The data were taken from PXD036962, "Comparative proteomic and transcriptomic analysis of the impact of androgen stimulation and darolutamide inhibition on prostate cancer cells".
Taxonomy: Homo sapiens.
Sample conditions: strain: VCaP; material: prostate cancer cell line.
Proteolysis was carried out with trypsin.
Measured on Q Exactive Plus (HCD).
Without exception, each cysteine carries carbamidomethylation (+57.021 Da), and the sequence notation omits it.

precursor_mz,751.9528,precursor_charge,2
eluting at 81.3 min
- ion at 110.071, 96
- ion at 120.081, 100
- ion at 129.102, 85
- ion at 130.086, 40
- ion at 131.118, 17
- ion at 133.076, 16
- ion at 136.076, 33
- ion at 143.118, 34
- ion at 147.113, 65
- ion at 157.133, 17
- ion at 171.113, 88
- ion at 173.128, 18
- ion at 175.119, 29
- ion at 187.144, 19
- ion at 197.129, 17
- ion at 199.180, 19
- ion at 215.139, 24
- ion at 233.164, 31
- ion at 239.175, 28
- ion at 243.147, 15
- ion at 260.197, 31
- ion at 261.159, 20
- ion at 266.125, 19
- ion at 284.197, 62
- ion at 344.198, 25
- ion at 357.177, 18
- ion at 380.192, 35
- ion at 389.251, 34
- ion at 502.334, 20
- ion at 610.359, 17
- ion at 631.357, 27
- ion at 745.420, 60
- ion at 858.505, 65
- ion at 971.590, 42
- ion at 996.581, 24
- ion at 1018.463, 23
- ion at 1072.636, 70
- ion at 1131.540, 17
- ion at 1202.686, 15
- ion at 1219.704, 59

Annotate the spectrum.
y1 +K at 147.11, y3 +NK at 389.25, y4 +I at 502.33, y6 +NE at 745.42, y7 +I at 858.51, y8 +L at 971.59, y9 +T at 1072.64, y10 +F at 1219.70, y10++ at 610.36, b2 +VA at 171.11, b3 +I at 284.20, y1-H2O at 129.10, y1-NH3 at 130.09, y10-NH3 at 1202.69, a2 at 143.12, internal TL-CO at 187.14, internal TL-H2O at 197.13, internal TL at 215.14, internal IF-CO at 233.16, internal NK at 243.15, internal IF at 261.16, internal INE at 357.18, F immonium at 120.08

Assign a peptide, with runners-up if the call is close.
  VAIFTLINEINKK - 99%

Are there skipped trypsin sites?
Uncut after K12; total 1.

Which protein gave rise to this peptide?
E3 ubiquitin-protein ligase TRIM33 (TRIM33, Q9UPN9), residues 364 to 376.